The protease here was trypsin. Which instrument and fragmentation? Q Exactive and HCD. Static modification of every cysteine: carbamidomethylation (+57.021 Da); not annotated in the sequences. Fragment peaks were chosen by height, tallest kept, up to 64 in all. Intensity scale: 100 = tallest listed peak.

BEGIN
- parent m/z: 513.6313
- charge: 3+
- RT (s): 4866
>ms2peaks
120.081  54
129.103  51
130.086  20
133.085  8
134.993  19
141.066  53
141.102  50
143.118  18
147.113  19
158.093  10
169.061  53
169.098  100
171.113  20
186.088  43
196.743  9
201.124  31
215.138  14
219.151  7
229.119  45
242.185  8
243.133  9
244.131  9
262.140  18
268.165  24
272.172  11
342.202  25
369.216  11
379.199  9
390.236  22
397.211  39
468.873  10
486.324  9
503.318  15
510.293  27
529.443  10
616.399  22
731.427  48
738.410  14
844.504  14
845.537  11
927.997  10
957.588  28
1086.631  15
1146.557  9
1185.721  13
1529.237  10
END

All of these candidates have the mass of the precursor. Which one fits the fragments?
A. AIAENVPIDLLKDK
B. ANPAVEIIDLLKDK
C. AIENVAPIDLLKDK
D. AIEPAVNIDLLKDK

Candidate B, ANPAVEIIDLLKDK.

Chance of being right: 0.99
Fragment assignments: {"147.11": "y1", "262.14": "y2", "390.24": "y3", "503.32": "y4", "616.40": "y5", "731.43": "y6", "844.50": "y7", "957.59": "y8", "1086.63": "y9", "1185.72": "y10", "186.09": "b2", "129.10": "y1-H2O", "130.09": "y1-NH3", "244.13": "y2-H2O", "169.06": "b2-NH3", "158.09": "a2", "268.17": "internal PAV", "342.20": "internal VEI", "510.29": "internal PAVEI"}